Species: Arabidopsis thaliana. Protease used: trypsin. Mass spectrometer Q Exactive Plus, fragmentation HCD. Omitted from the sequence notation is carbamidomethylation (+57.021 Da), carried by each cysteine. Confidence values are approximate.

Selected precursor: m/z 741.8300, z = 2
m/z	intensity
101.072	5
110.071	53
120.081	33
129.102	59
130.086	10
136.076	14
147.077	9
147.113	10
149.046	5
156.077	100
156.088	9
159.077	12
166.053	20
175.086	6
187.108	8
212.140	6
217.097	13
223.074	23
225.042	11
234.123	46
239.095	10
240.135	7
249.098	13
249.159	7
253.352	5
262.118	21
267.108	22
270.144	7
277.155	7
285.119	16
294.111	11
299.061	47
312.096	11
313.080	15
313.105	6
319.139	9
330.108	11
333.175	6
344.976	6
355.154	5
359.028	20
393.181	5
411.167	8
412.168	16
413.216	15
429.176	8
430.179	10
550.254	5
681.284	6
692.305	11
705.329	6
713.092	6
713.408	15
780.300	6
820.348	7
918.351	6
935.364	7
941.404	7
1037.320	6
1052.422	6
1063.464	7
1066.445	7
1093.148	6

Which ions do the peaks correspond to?
156.077 -> y1; 285.119 -> y2; 413.216 -> y3; 705.329 -> y5; 820.348 -> y6; 935.364 -> y7; 1063.464 -> y8; 262.118 -> b2; 319.139 -> b3; 941.404 -> b8; 267.108 -> y2-H2O; 918.351 -> y7-NH3; 1052.422 -> b9-H2O; 234.123 -> a2; 159.077 -> GT internal; 550.254 -> YEKE internal; 110.071 -> immonium H; 120.081 -> immonium F; 136.076 -> immonium Y

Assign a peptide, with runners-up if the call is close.
NFGTKDDYEKEH
Reliability: high, 99%

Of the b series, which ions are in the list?
b2, b3 and b8.

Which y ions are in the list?
y1, y2, y3, y5, y6, y7 and y8.